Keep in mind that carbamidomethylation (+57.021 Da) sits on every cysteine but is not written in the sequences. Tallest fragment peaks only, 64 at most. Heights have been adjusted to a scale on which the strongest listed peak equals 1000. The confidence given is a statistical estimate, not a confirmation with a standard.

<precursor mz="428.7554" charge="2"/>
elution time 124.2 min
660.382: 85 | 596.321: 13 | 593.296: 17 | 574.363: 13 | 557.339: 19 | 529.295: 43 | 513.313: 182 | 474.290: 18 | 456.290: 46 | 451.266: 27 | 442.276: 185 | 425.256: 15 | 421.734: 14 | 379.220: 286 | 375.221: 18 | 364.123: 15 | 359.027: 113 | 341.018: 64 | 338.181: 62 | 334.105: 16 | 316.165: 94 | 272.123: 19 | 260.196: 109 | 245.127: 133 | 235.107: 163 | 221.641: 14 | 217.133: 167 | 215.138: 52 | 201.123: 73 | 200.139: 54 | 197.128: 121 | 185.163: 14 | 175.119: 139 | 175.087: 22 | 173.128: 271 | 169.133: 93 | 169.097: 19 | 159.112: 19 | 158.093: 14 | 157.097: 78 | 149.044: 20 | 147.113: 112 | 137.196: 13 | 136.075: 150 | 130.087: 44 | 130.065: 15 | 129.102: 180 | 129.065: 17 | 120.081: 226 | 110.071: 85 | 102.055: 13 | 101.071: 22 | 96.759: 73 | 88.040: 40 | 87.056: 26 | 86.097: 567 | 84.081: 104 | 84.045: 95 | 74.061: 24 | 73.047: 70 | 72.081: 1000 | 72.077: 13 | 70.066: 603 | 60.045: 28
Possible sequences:
  VPFAPAVR	0.98
Elemental formula: C41H65N11O9 | Matched intensity: 52% | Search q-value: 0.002 | Protein: Peroxisomal membrane protein 2 (TRIADDRAFT_59011, B3S4A2) | Residues: 90-97 | Residues the ladder does not order: P5-V7
Explained peaks:
- 175.119: y1
- 442.276: y4
- 221.641: y4++
- 513.313: y5
- 660.382: y6
- 379.220: y7++
- 197.128: b2
- 158.093: y1-NH3
- 169.133: a2
- 169.097: internal AP
- 217.133: internal PF-CO
- 245.127: internal PF
- 316.165: internal PFA
- 70.066: P immonium
- 72.081: V immonium
- 120.081: F immonium

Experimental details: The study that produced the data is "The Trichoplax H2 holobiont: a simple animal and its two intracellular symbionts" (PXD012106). The sample comes from Trichoplax sp. H2. Experimental condition: material: whole animals. Proteins were proteolysed with trypsin. The spectra come from Q Exactive, and fragmentation was by HCD.